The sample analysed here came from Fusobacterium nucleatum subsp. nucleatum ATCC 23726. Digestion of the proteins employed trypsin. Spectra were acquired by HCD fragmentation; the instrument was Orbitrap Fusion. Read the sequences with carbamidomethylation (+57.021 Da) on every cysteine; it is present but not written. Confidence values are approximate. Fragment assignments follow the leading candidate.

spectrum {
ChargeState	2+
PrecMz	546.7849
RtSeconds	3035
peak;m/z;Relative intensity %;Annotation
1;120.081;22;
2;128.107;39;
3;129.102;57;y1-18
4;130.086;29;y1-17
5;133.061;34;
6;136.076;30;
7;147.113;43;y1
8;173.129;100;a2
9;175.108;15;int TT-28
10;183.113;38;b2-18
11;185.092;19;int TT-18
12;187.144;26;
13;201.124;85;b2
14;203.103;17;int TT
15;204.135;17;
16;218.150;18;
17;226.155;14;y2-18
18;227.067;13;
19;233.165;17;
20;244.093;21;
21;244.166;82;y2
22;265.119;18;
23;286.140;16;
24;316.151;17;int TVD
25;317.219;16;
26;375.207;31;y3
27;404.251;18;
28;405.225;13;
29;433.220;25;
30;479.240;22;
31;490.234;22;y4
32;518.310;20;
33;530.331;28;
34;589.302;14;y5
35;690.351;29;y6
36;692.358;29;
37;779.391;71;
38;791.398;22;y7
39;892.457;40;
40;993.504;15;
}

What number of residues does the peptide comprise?
10 amino acid residues.

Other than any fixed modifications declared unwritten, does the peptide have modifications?
No.

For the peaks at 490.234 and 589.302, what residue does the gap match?
The residue matching the gap of 99.068 is valine (V), residue mass 99.068.

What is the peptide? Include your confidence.
VTTTTVDMPK (0.99)